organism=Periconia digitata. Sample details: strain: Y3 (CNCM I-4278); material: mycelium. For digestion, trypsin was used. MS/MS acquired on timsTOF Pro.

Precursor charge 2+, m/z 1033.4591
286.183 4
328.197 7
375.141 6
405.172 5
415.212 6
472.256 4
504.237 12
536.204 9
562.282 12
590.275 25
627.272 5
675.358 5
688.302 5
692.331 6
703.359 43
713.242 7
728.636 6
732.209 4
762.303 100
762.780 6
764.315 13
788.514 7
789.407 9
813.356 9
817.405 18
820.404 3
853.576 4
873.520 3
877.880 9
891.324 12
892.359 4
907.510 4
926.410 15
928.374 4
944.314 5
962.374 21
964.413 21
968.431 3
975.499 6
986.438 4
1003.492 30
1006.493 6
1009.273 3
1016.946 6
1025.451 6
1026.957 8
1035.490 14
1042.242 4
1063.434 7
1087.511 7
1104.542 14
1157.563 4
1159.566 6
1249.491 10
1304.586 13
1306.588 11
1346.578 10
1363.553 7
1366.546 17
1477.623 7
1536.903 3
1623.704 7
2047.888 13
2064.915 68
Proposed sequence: DVVEFLNWTAEPEMDDR
Match confidence: 0.99
Chemical formula: C90H132N22O32S
Monoisotopic mass: 2064.9099 Da
Explained intensity: 47%
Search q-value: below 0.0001
Protein: quinol--cytochrome-c reductase (PDIGIT_LOCUS14914, A0A9W4UUI3)
Taxon: Periconia digitata
Stretches of unproven order: D1-V2, V3-E4, A10-E11, P12-E13, D15-R17
Annotation: [(405.17, "y3"), (536.20, "y4"), (762.30, "y6"), (962.37, "y8"), (1063.43, "y9"), (1249.49, "y10"), (1363.55, "y11"), (1623.70, "y13"), (926.41, "y15++"), (590.28, "b5"), (703.36, "b6"), (817.41, "b7"), (1003.49, "b8"), (1104.54, "b9"), (1087.51, "b9-NH3"), (1157.56, "b10-H2O"), (562.28, "a5"), (789.41, "a7")]